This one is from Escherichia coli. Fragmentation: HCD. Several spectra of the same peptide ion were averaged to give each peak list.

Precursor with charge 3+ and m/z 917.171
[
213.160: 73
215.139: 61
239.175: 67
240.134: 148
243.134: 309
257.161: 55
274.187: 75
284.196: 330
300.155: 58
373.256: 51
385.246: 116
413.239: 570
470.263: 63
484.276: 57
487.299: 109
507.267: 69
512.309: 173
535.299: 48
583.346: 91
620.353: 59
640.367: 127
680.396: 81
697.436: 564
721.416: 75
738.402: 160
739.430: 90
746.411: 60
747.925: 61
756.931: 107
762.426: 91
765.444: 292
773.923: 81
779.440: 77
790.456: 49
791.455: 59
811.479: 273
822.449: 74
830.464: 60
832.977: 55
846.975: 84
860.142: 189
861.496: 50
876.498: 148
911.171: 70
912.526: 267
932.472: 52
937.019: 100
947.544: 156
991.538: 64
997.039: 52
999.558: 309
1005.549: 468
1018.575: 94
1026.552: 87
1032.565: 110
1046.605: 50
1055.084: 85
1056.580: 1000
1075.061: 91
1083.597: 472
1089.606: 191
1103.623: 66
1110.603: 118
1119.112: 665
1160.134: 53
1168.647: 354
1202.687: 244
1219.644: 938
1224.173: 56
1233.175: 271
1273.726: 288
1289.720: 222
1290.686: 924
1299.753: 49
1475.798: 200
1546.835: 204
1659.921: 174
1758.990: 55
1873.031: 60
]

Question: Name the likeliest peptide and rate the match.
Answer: AVLEVAGVHNVLAK(+58.01)AYGSTNPINVVR - secure, 99%

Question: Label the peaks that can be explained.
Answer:
int VL	213.160
int LE-CO	215.139
int LE	243.134
y2-NH3	257.161
y2	274.187
b3	284.196
int EVA	300.155
y3	373.256
a4	385.246
b4	413.239
y4	487.299
b5	512.309
b6	583.346
b7	640.367
y6	697.436
b8	739.430
b15-H2O²⁺	756.931
y7	811.479
y15-NH3²⁺	822.449
b9	876.498
p-H2O³⁺	911.171
y8	912.526
y18-H2O²⁺	997.039
y9	999.558
y10	1056.580
b11	1089.606
y21-H2O²⁺	1110.603
y22-H2O²⁺	1160.134
b12	1202.687
y11	1219.644
b13	1273.726
y12	1290.686

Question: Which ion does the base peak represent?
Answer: The signal at m/z 1056.580 is annotated y10: the last 10 residues (GSTNPINVVR), charge 1+.